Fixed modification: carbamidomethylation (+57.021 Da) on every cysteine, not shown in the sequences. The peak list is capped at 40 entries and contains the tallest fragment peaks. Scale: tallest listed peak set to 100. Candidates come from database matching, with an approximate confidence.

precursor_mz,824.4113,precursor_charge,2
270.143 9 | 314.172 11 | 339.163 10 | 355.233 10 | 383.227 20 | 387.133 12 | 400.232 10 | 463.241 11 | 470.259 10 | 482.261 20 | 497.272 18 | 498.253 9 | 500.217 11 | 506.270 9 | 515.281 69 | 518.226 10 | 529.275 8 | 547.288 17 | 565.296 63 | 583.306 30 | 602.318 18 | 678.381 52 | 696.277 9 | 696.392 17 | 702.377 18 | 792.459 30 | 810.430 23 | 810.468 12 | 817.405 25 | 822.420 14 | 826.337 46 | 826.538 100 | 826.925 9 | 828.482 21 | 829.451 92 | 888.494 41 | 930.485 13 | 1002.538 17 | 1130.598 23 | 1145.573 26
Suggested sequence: EM[Oxidation]QIQNPTAIM[Oxidation]IAR
Conf.: probable, 90%
Elemental formula: C68H118N20O23S2; Calculated mass: 1646.8120 Da; Share of listed intensity explained: 13%; Precursor neutral mass: 1646.808 Da
Identified fragments: 387.13 is b3-H2O | 500.22 is b4-H2O | 506.27 is y4 | 518.23 is b4 | 888.49 is y8 | 1002.54 is y9 | 1130.60 is y10

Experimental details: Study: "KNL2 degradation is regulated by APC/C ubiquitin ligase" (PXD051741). The sample was taken from Arabidopsis thaliana. Conditions of this sample: extract: IgG bead affinity purification, in-gel tryptic digest. The enzyme used for digestion was trypsin. The instrument was maXis.